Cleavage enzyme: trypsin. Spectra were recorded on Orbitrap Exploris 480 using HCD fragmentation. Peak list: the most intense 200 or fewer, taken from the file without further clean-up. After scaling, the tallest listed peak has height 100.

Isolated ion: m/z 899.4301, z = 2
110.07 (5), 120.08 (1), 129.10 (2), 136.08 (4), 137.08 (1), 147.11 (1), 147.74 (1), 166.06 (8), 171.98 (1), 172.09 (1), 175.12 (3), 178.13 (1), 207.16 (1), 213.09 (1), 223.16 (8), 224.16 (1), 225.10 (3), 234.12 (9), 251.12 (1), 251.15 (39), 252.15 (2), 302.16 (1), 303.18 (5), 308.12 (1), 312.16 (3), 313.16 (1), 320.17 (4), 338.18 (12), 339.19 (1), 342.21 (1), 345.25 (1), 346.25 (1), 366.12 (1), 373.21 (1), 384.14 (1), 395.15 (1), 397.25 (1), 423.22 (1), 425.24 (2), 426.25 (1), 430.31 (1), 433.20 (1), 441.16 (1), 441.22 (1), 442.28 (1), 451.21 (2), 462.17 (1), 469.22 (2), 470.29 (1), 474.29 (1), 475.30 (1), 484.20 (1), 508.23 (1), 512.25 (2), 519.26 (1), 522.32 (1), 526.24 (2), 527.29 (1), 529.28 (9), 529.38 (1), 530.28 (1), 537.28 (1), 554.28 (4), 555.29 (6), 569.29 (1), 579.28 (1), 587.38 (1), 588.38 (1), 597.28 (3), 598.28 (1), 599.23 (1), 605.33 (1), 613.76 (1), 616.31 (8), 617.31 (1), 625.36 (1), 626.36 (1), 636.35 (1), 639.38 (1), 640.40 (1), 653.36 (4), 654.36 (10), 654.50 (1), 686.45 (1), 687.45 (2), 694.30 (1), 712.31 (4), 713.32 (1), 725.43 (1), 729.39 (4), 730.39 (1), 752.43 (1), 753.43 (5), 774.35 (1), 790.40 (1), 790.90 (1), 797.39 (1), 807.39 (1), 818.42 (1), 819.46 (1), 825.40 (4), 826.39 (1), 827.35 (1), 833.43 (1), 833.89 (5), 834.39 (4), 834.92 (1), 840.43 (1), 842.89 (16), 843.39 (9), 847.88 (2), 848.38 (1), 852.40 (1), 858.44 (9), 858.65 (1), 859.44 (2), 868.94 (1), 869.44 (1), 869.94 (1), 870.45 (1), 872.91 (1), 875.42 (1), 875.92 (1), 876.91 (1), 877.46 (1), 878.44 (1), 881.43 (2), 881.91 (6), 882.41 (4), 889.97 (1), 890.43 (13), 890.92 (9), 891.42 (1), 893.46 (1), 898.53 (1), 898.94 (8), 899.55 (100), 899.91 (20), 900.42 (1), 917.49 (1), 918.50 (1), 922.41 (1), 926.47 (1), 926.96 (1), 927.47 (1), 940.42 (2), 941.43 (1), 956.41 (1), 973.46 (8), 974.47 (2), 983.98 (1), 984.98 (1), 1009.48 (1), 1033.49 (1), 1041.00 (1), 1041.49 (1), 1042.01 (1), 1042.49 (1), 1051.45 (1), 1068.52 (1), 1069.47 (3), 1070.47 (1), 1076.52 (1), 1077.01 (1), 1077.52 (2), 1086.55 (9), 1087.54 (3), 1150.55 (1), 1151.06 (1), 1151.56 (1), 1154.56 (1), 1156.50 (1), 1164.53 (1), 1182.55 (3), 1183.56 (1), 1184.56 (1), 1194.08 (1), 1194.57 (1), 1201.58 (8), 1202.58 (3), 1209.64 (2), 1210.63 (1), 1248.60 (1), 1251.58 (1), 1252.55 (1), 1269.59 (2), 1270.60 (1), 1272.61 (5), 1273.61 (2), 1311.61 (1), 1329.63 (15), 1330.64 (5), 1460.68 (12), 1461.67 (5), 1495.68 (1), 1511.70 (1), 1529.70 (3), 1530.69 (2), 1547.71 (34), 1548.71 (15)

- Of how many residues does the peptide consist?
  Residue count: 16.

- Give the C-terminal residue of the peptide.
  Arginine, i.e. R.

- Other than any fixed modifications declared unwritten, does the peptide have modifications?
  No, nothing to report.

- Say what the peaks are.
  175.12,y1
303.18,y2
529.28,y4
616.31,y5
729.39,y6
858.44,y7
973.46,y8
1086.55,y9
1201.58,y10
1272.61,y11
1329.63,y12
1460.68,y13
1547.71,y14
774.35,y14++
842.89,y15++
251.15,b2
338.18,b3
469.22,b4
526.24,b5
597.28,b6
712.31,b7
825.40,b8
940.42,b9
1069.47,b10
1182.55,b11
1269.59,b12
1495.68,b14
512.25,y4-NH3
840.43,y7-H2O
1529.70,y14-H2O
833.89,y15-H2O++
320.17,b3-H2O
451.21,b4-H2O
579.28,b6-H2O
694.30,b7-H2O
807.39,b8-H2O
922.41,b9-H2O
1051.45,b10-H2O
1164.53,b11-H2O
1251.58,b12-H2O
223.16,a2
569.29,a6
1154.56,a11
890.43,parent-H2O++
225.10,HS internal
110.07,H immonium
224.16,a2 iso1
252.15,b2 iso1
339.19,b3 iso1
530.28,y4 iso1
598.28,b6 iso1
617.31,y5 iso1
834.39,y15-H2O++ iso1
843.39,y15++ iso1
859.44,y7 iso1
890.92,parent-H2O++ iso1
891.42,parent-H2O++ iso2
941.43,b9 iso1
974.47,y8 iso1
1070.47,b10 iso1
1183.56,b11 iso1
1184.56,b11 iso2
1202.58,y10 iso1
1270.60,b12 iso1
1273.61,y11 iso1
1330.64,y12 iso1
1461.67,y13 iso1
1548.71,y14 iso1

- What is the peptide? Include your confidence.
  1) LHSMGADIDELSPEQR [0.99]